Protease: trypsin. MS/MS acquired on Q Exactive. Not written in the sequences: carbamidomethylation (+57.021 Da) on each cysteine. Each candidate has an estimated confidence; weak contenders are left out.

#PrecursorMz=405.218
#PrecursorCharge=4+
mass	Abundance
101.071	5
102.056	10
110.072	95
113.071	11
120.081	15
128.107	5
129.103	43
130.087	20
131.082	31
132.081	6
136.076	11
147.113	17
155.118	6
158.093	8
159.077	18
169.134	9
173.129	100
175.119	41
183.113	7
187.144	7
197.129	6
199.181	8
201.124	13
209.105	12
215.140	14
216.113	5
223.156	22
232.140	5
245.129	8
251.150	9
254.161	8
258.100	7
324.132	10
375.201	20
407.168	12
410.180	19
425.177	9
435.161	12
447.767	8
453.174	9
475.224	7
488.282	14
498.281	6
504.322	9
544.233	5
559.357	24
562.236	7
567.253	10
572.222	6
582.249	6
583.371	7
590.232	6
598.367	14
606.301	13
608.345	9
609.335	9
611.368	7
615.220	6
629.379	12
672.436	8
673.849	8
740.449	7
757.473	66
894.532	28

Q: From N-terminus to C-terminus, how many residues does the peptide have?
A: Its length is 14 residues.

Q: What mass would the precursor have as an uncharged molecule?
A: First m/z − 1.00728, then × 4: 1616.843 Da.

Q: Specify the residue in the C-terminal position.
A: K, that is, lysine.

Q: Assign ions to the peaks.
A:
m/z 102.056: Imm-E
m/z 110.072: Imm-H
m/z 120.081: Imm-F
m/z 129.103: y1-H2O
m/z 130.087: y1-NH3
m/z 131.082: a2
m/z 147.113: y1
m/z 159.077: b2
m/z 324.132: int DAH
m/z 447.767: y7++
m/z 453.174: int EDAH
m/z 498.281: int PRPF
m/z 504.322: y4
m/z 606.301: b11++
m/z 609.335: y10++
m/z 611.368: int PRPFI
m/z 673.849: y11++
m/z 740.449: y6-NH3
m/z 757.473: y6
m/z 894.532: y7

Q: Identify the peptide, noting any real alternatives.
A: ASLEDAHHPRPFIK, probability 0.99

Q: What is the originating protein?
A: MICOS complex subunit mic60 (mic60, Q7SFD8), residues 508 to 521.

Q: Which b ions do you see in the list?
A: b2 and b11.